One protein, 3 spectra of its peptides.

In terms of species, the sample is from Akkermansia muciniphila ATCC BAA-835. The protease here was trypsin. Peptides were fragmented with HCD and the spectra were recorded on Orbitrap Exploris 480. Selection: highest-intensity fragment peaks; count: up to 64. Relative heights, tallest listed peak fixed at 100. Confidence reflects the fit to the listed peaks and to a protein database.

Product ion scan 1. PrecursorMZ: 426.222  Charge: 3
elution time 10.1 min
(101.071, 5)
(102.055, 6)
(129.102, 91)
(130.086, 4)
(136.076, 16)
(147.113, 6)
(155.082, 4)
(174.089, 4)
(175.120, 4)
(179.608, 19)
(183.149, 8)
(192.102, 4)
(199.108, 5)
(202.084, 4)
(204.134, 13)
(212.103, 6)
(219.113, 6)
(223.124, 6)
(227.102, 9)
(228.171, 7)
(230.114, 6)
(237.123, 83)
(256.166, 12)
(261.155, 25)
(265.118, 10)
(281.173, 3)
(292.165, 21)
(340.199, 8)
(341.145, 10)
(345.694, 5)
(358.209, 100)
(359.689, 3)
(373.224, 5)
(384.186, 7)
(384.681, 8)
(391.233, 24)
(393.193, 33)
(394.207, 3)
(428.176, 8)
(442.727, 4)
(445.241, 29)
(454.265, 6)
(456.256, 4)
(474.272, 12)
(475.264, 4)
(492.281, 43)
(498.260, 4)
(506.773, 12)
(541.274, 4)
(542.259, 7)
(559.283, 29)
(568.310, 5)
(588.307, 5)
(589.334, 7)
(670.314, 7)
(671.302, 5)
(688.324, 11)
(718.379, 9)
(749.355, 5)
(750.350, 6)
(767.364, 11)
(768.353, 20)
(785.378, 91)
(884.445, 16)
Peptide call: TYKVPENSPGGK - 99%
Assignments: immonium E = 102.055 | y1-H2O = 129.102 | y1-NH3 = 130.086 | immonium Y = 136.076 | y1 = 147.113 | int(PG) = 155.082 | int(NS-CO) = 174.089 | y4²⁺ = 179.608 | int(PE-CO) = 199.108 | int(NS) = 202.084 | y2 = 204.134 | int(PGG) = 212.103 | y5²⁺ = 223.124 | int(PE) = 227.102 | int(KV) = 228.171 | a2 = 237.123 | y3 = 261.155 | b2 = 265.118 | int(YK) = 292.165 | y4-H2O = 340.199 | int(PEN) = 341.145 | y4 = 358.209 | b6²⁺ = 359.689 | y8-H2O²⁺ = 384.186 | y8-NH3²⁺ = 384.681 | int(YKV) = 391.233 | y8²⁺ = 393.193 | int(PENS) = 428.176 | y9²⁺ = 442.727 | y5 = 445.241 | int(KVPE) = 454.265 | b4-H2O = 474.272 | b4 = 492.281 | y10-NH3²⁺ = 498.260 | y10²⁺ = 506.773 | y6-H2O = 541.274 | y6-NH3 = 542.259 | y6 = 559.283 | y11²⁺ = 588.307 | b5 = 589.334 | y7-H2O = 670.314 | y7-NH3 = 671.302 | y7 = 688.324 | b6 = 718.379 | y8-H2O = 767.364 | y8-NH3 = 768.353 | y8 = 785.378 | y9 = 884.445

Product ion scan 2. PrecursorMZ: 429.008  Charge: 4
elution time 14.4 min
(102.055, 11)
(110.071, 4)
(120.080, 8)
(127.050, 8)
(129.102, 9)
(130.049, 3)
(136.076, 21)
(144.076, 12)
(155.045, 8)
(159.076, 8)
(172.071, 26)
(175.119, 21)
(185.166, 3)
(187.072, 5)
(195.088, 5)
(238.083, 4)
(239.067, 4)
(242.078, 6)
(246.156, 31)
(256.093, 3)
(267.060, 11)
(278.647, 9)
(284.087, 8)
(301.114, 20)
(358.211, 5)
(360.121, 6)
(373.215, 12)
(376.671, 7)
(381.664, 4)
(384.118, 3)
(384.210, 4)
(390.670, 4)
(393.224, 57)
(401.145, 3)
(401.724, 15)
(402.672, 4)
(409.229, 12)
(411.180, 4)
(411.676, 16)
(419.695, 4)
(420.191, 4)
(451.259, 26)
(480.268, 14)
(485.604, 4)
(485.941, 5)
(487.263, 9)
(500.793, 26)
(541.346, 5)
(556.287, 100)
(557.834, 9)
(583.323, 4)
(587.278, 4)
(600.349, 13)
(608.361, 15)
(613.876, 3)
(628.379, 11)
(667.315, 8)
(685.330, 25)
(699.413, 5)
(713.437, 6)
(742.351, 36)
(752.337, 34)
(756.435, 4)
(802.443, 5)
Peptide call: NKPFLLVVGHKAPHR - 99%
Assignments: immonium H = 110.071 | immonium F = 120.080 | y1 = 175.119 | int(PFL) = 358.211 | y6²⁺ = 373.215 | y7²⁺ = 401.724 | y3 = 409.229 | y8²⁺ = 451.259 | y4 = 480.268 | b4 = 487.263 | y9²⁺ = 500.793 | b5-NH3 = 583.323 | b5 = 600.349 | y5 = 608.361 | y11²⁺ = 613.876 | b6 = 713.437 | y7 = 802.443
Likely co-fragmented peptide: NGEYFAR/2 at m/z 428.70, with b2 = 172.071 | y2 = 246.156 | b3 = 301.114 | y3 = 393.224 | y4 = 556.287 | y5 = 685.330 | y6 = 742.351

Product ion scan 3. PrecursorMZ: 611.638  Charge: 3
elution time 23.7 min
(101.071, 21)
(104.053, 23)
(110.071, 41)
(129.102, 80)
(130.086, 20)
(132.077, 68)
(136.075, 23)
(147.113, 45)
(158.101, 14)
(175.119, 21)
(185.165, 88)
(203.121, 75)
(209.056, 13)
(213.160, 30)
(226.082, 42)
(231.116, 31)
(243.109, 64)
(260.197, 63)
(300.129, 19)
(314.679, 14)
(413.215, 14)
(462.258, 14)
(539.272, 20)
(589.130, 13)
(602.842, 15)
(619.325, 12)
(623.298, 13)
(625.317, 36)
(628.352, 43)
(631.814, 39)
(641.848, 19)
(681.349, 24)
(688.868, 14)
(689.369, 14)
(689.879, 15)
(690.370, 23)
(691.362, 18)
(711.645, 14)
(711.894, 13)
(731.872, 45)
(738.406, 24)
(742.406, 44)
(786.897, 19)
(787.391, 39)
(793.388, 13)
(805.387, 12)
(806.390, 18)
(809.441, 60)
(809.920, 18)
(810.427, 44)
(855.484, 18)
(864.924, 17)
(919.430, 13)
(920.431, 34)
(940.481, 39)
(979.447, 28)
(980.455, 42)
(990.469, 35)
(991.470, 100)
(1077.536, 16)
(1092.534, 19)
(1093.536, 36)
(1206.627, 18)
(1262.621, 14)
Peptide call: NQQTVANHMAIYSDLK - 99%
Assignments: immonium Q = 101.071 | immonium M = 104.053 | immonium H = 110.071 | y1-H2O = 129.102 | y1-NH3 = 130.086 | immonium Y = 136.075 | y1 = 147.113 | b2-NH3 = 226.082 | b2 = 243.109 | y2 = 260.197 | y4 = 462.258 | y9²⁺ = 539.272 | y11-NH3²⁺ = 623.298 | y5 = 625.317 | y11²⁺ = 631.814 | y12²⁺ = 681.349 | y13²⁺ = 731.872 | y6 = 738.406 | y14-H2O²⁺ = 786.897 | y14-NH3²⁺ = 787.391 | y7 = 809.441 | y8 = 940.481 | y9 = 1077.536 | y11 = 1262.621
Likely co-fragmented peptide: MVANDAMELAR/2 at m/z 610.79, with y1 = 175.119 | b2 = 231.116 | y5 = 619.325 | y7 = 805.387 | y8 = 919.430 | y9 = 990.469

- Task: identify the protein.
  Sulfatase (Amuc_1074, B2UR15).

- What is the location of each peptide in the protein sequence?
  NKPFLLVVGHKAPHR (193-207), NQQTVANHMAIYSDLK (244-259), TYKVPENSPGGK (530-541).

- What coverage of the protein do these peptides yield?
  8%, that is 43 of 552 residues.